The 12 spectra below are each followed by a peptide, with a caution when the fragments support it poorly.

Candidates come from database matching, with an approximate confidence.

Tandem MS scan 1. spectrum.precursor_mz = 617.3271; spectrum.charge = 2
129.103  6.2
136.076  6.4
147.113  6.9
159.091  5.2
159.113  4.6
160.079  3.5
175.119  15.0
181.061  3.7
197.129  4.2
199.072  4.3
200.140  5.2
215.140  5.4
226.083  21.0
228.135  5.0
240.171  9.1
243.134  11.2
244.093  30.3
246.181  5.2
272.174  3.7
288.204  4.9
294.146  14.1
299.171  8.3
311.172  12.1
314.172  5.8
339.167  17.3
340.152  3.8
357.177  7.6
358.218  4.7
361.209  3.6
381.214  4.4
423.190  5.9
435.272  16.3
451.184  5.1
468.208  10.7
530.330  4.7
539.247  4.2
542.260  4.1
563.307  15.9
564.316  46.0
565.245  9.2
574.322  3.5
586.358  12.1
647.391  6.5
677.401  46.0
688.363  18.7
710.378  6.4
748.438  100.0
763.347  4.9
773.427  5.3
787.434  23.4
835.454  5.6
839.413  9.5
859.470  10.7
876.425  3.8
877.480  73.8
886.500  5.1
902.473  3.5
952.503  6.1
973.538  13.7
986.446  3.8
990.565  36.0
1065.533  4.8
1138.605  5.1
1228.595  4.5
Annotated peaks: 748.438 = y(6), 877.480 = y(7), 564.316 = y(4), 677.401 = y(5), 990.565 = y(8), 244.093 = b(2), 226.083 = b(2)-H2O, 339.167 = b(3)-H2O, 435.272 = y(3), 175.119 = y(1), 973.538 = y(8)-NH3, 243.134 = internal LE, 468.208 = b(4)-H2O, 859.470 = y(7)-H2O, 357.177 = b(3), 314.172 = internal LEA, 215.140 = internal LE-CO, 200.140 = internal NL-CO, 228.135 = internal NL, 288.204 = y(2), 539.247 = b(5)-H2O, 340.152 = b(3)-NH3
Proposed peptide: ENLEAIEFLR
Match confidence: secure
Monoisotopic mass: 1232.6401 Da
Error: -0.4 ppm

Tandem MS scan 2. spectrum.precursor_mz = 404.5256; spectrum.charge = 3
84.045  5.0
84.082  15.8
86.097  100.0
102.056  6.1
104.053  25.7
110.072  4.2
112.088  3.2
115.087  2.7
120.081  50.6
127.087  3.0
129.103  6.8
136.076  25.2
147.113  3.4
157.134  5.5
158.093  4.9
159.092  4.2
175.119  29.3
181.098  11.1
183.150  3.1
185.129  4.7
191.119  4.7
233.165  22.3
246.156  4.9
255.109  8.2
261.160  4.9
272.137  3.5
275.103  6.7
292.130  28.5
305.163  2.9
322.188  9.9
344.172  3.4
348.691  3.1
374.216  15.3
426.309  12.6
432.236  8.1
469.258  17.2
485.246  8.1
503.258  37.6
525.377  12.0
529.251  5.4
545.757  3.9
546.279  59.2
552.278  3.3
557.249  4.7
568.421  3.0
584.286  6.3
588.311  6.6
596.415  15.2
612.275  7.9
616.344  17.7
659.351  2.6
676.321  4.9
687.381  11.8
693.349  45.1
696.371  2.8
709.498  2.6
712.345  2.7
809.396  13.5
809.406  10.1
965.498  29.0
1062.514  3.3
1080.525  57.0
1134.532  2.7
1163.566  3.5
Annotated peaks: 1080.525 = y(9), 120.081 = Imm-F, 175.119 = y(1), 965.498 = y(8), 104.053 = Imm-M, 469.258 = y(3), 809.396 = y(7), 322.188 = y(2), 584.286 = y(4), 158.093 = y(1)-NH3, 557.249 = b(5), 1062.514 = y(9)-H2O, 112.088 = Imm-R-NH3, 305.163 = y(2)-NH3, 712.345 = y(6)
Proposed peptide: MDRPGADFFR
Match confidence: secure
Monoisotopic mass: 1210.5553 Da
Error: -0.3 ppm

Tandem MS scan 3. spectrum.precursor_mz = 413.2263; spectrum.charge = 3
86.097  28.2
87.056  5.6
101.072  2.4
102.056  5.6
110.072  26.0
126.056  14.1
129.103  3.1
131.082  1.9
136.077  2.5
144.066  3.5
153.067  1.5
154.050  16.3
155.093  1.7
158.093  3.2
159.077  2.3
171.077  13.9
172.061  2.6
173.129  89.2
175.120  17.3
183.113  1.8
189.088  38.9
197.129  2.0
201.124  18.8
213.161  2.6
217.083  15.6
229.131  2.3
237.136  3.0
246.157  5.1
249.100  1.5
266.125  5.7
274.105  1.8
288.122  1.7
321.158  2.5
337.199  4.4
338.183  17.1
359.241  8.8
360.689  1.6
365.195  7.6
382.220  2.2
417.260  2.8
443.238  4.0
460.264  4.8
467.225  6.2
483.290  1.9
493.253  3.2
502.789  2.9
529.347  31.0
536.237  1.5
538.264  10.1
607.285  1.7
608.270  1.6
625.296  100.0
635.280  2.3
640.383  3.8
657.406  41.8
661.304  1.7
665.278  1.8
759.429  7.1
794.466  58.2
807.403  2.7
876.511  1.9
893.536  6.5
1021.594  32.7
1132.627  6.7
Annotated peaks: 794.466 = y(7), 657.406 = y(6), 189.088 = a(2), 1021.594 = y(10), 529.347 = y(5), 86.097 = Imm-L/I, 110.072 = Imm-H, 175.120 = y(1), 217.083 = b(2), 359.241 = y(3), 365.195 = internal VHQ, 1132.627 = y(11)-H2O, 893.536 = y(8), 266.125 = internal HQ, 102.056 = Imm-E, 246.157 = y(2), 640.383 = y(6)-NH3, 158.093 = y(1)-NH3, 237.136 = internal VH, 502.789 = y(10)-NH3++, 101.072 = Imm-Q, 229.131 = y(2)-NH3, 876.511 = y(8)-NH3, 274.105 = b(3)
Proposed peptide: SEGAVHQGIIAR
Match confidence: secure
Monoisotopic mass: 1236.6575 Da
Error: -0.3 ppm

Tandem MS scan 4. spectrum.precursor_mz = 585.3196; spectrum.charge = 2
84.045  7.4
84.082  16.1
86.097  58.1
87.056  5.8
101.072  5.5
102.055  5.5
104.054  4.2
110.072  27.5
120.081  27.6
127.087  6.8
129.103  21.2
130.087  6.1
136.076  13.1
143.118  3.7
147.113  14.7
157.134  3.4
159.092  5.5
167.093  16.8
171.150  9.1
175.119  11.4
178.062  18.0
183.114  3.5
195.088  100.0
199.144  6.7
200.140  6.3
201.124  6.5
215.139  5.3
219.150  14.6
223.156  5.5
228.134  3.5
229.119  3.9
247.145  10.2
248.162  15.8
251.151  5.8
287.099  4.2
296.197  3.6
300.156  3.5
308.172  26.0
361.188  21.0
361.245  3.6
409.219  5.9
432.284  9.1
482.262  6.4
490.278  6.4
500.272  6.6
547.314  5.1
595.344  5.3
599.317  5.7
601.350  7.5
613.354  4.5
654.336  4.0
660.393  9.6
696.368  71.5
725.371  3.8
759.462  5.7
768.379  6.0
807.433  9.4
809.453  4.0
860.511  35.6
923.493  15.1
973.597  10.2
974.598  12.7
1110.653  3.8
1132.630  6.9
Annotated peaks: 696.368 = y(6), 86.097 = Imm-L/I, 120.081 = Imm-F, 361.188 = b(3), 923.493 = y(8), 219.150 = a(2), 175.119 = y(1), 247.145 = b(2), 84.045 = Imm-E-H2O, 87.056 = Imm-N, 599.317 = y(5), 102.055 = Imm-E, 809.453 = y(7)
Proposed peptide: FVNLPPETPR
Match confidence: secure
Monoisotopic mass: 1168.6241 Da
Error: +0.5 ppm

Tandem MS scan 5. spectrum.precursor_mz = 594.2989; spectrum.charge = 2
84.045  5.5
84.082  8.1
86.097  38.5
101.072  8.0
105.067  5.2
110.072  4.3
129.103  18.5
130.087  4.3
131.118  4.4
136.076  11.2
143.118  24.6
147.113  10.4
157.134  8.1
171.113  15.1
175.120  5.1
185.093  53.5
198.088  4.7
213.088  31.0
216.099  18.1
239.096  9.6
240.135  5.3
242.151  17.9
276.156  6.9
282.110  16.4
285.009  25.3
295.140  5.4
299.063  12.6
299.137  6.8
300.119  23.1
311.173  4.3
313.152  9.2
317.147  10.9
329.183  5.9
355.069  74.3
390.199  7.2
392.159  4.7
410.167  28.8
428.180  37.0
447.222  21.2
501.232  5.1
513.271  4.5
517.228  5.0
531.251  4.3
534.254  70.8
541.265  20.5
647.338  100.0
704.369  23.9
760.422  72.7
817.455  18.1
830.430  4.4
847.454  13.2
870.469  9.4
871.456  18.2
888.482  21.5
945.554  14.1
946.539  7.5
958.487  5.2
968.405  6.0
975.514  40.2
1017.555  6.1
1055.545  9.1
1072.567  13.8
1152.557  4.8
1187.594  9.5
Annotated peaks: 647.338 = y(6), 760.422 = y(7), 534.254 = y(5), 185.093 = a(2), 975.514 = y(9), 86.097 = Imm-L/I, 428.180 = b(4), 213.088 = b(2), 410.167 = b(4)-H2O, 300.119 = b(3), 888.482 = y(8), 447.222 = y(4), 541.265 = b(5), 129.103 = y(1)-H2O, 871.456 = y(8)-NH3, 216.099 = internal SQ, 242.151 = internal QI, 282.110 = b(3)-H2O, 1072.567 = y(10), 147.113 = y(1), 1187.594 = p, 870.469 = y(8)-H2O, 313.152 = internal PSQ, 1055.545 = y(10)-NH3, 84.082 = Imm-K-NH3, 101.072 = Imm-Q, 390.199 = y(3), 276.156 = y(2), 329.183 = internal SQI, 84.045 = Imm-E-H2O, 295.140 = internal PSQ-H2O, 958.487 = y(9)-NH3, 517.228 = y(5)-NH3, 198.088 = internal SQ-H2O, 513.271 = a(5), 130.087 = y(1)-NH3, 311.173 = internal SQI-H2O
Proposed peptide: DPSQIISGNEK
Match confidence: secure
Monoisotopic mass: 1186.5830 Da
Error: +0.2 ppm

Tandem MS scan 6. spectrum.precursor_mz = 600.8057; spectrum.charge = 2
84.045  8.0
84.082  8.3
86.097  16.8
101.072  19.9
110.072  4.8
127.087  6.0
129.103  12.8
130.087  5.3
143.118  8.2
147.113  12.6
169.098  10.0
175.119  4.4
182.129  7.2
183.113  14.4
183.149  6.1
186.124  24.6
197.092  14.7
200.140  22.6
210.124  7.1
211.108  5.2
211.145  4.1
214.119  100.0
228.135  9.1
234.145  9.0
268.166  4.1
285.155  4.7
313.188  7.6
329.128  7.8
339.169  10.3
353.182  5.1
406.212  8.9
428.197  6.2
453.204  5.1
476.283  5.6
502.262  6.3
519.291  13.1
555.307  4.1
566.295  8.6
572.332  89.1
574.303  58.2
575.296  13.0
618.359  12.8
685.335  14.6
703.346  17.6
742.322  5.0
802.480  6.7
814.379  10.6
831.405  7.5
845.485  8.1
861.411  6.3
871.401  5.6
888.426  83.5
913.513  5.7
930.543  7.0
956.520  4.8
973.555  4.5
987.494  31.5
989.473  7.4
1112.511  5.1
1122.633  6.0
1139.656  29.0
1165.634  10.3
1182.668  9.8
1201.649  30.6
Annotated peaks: 214.119 = b(2), 888.426 = y(8), 574.303 = y(5), 987.494 = y(9), 186.124 = a(2), 101.072 = Imm-Q, 703.346 = y(6), 197.092 = b(2)-NH3, 685.335 = y(6)-H2O, 129.103 = y(1)-H2O, 147.113 = y(1), 814.379 = y(7)-NH3, 169.098 = internal PA, 406.212 = y(3), 84.082 = Imm-K-NH3, 84.045 = Imm-E-H2O, 329.128 = internal PAC(+57.02), 313.188 = b(3), 831.405 = y(7), 428.197 = internal PAC(+57.02)V, 871.401 = y(8)-NH3, 130.087 = y(1)-NH3, 353.182 = b(4)-NH3, 285.155 = internal VGQ
Proposed peptide: VNVGQEPAC(+57.02)VK
Match confidence: secure
Monoisotopic mass: 1199.5969 Da
Error: -0.0 ppm

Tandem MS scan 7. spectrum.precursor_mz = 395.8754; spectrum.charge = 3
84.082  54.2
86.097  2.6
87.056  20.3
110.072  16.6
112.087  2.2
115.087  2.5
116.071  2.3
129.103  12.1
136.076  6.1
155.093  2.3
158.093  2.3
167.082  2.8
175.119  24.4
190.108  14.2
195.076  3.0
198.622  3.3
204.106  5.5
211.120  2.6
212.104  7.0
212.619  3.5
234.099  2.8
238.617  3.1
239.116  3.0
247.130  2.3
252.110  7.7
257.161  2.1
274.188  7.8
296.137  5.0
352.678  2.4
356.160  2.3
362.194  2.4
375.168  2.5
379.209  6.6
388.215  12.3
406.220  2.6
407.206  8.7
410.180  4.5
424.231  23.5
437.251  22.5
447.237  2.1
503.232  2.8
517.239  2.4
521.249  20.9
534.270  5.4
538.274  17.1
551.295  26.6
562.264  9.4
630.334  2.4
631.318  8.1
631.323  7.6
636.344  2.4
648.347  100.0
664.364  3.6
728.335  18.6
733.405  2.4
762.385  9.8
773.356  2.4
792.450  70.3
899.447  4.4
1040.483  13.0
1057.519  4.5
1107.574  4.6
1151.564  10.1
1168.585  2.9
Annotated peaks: 648.347 = y(5), 84.082 = Imm-K-NH3, 551.295 = y(4), 175.119 = y(1), 424.231 = b(4), 437.251 = y(3), 521.249 = b(5)-NH3, 87.056 = Imm-N, 538.274 = b(5), 110.072 = Imm-H, 1040.483 = y(9)-NH3, 762.385 = y(6), 407.206 = b(4)-NH3, 631.318 = y(5)-NH3, 274.188 = y(2), 252.110 = internal HN, 212.104 = internal NP, 136.076 = Imm-Y, 204.106 = b(4)-NH3++, 534.270 = y(4)-NH3, 296.137 = internal GTH, 1057.519 = y(9), 410.180 = internal GTHN, 899.447 = y(7), 212.619 = b(4)++, 239.116 = internal TH, 406.220 = b(4)-H2O, 211.120 = internal TH-CO, 375.168 = internal PNY, 158.093 = y(1)-NH3, 112.087 = Imm-R-NH3, 257.161 = y(2)-NH3
Proposed peptide: KGTHNPNYVR
Match confidence: secure
Monoisotopic mass: 1184.6051 Da
Error: -0.6 ppm

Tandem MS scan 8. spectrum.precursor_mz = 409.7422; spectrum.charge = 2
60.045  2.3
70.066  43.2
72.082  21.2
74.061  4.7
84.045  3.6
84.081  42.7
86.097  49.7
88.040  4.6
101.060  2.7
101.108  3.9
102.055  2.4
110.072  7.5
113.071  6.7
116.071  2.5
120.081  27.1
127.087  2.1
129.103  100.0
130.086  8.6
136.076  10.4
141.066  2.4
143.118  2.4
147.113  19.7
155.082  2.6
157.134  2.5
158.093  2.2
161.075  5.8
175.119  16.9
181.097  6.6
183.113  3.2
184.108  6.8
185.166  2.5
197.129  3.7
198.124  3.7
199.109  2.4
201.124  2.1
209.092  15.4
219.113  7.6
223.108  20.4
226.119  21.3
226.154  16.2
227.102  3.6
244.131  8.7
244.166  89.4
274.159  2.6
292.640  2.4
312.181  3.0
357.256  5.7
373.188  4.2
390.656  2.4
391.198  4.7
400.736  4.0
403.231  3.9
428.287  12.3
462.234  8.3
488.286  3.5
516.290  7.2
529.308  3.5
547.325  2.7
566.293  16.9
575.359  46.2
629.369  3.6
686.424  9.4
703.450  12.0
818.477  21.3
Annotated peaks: 129.103 = y(1)-H2O, 244.166 = y(2), 86.097 = Imm-L/I, 575.359 = y(5), 70.066 = Imm-P, 84.081 = Imm-K-NH3, 120.081 = Imm-F, 818.477 = p, 226.119 = b(2)-H2O, 223.108 = b(4)-NH3++, 147.113 = y(1), 226.154 = y(2)-H2O, 428.287 = y(4), 703.450 = y(6), 686.424 = y(6)-NH3, 244.131 = b(2), 130.086 = y(1)-NH3, 462.234 = b(4), 219.113 = internal FA, 391.198 = b(3), 88.040 = a(1), 373.188 = b(3)-H2O, 400.736 = p-H2O++, 101.108 = Imm-K, 227.102 = b(2)-NH3
Proposed peptide: DKFALPK
Match confidence: secure
Monoisotopic mass: 817.4698 Da
Error: +0.1 ppm

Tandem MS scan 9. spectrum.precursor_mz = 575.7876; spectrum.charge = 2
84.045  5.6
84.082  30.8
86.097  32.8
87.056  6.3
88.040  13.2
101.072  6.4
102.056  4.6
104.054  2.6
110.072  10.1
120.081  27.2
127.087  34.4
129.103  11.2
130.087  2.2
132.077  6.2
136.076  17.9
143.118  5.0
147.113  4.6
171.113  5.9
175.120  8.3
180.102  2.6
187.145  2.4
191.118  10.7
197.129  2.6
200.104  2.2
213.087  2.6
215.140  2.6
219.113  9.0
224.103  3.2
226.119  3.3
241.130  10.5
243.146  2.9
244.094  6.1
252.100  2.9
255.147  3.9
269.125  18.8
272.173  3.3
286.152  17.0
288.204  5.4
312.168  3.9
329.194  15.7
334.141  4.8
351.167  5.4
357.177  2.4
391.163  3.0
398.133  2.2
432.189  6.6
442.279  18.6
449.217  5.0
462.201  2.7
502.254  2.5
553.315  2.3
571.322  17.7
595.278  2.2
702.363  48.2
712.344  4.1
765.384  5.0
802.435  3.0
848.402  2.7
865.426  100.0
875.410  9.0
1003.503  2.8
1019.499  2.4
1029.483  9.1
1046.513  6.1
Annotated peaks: nothing assigned
Proposed peptide: unassigned

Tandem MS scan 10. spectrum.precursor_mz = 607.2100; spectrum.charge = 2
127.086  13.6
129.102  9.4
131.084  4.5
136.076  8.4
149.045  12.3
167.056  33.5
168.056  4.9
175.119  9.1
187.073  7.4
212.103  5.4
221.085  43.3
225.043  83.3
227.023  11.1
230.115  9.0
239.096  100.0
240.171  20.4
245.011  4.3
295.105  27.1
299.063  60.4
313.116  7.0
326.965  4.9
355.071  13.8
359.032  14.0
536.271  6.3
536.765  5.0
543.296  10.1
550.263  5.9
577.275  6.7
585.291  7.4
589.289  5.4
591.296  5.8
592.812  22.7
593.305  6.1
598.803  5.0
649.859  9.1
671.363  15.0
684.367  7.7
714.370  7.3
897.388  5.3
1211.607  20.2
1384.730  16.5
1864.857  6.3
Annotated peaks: nothing assigned
Proposed peptide: no reliable match

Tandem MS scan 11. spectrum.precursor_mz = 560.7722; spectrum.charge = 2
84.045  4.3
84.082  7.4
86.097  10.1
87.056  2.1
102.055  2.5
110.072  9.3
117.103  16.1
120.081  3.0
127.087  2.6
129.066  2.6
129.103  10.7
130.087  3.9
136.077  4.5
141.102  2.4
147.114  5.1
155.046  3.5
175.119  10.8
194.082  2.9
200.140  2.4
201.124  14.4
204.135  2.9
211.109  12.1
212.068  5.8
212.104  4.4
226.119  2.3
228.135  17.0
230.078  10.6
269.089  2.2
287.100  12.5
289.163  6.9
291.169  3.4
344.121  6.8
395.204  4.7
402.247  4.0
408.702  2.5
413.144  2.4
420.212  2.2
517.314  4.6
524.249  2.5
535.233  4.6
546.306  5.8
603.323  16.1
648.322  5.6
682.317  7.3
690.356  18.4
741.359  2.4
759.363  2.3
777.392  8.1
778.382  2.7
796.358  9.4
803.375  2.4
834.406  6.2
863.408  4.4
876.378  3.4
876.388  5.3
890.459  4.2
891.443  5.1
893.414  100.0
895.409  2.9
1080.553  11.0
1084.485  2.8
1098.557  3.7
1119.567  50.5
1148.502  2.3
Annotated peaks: 893.414 = y(8), 228.135 = b(2), 211.109 = b(2)-NH3, 175.119 = y(1), 796.358 = y(7), 682.317 = y(6), 876.388 = y(8)-NH3, 395.204 = y(3), 136.077 = Imm-Y, 84.045 = Imm-E-H2O, 102.055 = Imm-E, 524.249 = y(4), 200.140 = a(2), 87.056 = Imm-N
Proposed peptide: VQPNGTEGYR
Match confidence: probable
Monoisotopic mass: 1119.5309 Da
Error: -0.9 ppm

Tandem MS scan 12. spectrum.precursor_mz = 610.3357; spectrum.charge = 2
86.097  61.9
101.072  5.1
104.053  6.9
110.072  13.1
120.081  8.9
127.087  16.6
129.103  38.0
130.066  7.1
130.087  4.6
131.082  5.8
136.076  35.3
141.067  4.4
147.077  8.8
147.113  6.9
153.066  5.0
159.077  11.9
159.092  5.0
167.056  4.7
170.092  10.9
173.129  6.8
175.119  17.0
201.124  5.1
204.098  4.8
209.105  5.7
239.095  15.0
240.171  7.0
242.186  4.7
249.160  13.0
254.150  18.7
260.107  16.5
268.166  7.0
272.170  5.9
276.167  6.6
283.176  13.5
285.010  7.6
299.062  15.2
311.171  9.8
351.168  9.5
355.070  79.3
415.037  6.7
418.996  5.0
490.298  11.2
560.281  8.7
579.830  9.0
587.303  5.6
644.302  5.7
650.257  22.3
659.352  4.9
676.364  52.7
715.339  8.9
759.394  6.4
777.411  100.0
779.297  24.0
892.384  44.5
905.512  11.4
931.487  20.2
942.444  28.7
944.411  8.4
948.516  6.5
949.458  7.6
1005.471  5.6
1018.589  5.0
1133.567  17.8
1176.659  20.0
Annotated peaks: 86.097 = Imm-L/I, 676.364 = y(6), 175.119 = y(1), 490.298 = y(4), 276.167 = y(2)
Proposed peptide: TSLKNGETLTR
Match confidence: uncertain

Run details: Source organism: Enterobacter cloacae. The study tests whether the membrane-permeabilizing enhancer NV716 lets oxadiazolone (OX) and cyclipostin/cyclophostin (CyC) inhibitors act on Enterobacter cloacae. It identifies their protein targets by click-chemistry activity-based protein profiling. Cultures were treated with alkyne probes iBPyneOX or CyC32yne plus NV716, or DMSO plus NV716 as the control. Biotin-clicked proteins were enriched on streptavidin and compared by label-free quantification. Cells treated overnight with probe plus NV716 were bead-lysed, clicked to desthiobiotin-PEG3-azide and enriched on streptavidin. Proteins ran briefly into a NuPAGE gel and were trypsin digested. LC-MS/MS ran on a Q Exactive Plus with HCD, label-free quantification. Digest: trypsin. Data were collected on Q Exactive Plus. Charge deconvolution was applied to those fragments whose charge was readable.